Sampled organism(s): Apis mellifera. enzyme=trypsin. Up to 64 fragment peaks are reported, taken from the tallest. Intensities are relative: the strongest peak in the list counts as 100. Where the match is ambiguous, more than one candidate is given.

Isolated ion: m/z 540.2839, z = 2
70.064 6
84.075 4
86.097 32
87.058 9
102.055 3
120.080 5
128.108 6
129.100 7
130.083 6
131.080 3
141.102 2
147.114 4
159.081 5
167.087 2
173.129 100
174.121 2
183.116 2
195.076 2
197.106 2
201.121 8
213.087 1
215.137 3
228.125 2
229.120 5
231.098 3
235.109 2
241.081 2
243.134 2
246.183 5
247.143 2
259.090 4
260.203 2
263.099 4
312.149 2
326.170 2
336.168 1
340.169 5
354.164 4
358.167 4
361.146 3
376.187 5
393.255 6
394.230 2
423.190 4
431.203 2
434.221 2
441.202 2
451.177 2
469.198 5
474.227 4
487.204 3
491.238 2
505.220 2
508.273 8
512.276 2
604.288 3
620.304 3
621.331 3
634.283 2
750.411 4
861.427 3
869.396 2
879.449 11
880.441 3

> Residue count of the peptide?
The peptide is 9 residues long.

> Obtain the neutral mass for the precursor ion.
1078.553 Da. Working: subtract the proton mass 1.00728 from the m/z, then multiply by 2.

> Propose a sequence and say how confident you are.
* SIEELDFVK, probability 0.99

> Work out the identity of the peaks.
- y1, 147.114
- y2, 246.183
- y3, 393.255
- y4, 508.273
- y6, 750.411
- y7, 879.449
- b2, 201.121
- y1-H2O, 129.100
- y1-NH3, 130.083
- y7-H2O, 861.427
- b2-H2O, 183.116
- b3-H2O, 312.149
- b4-H2O, 441.202
- a2, 173.129
- internal IE-CO, 215.137
- internal LD, 229.120
- internal EE-CO, 231.098
- internal DF-CO, 235.109
- internal EE-H2O, 241.081
- internal IE, 243.134
- internal FV, 247.143
- internal EE, 259.090
- internal DF, 263.099
- internal ELD, 358.167
- internal LDF, 376.187
- internal EELD, 487.204
- imm L/I, 86.097
- imm E, 102.055
- imm F, 120.080
- y7 M+1, 880.441

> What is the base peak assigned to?
The ion at m/z 173.129 is a2, corresponding to the first 2 residues (SI), charge 1+, minus CO.

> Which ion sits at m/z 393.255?
Identity of m/z 393.255: y3 - the last 3 residues (FVK), charge 1+.

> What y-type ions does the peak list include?
y1, y2, y3, y4, y6 and y7.

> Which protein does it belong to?
Venom acid phosphatase Acph-1 (Q5BLY5), residues 368 to 376 (other genes whose proteins hold it: 1).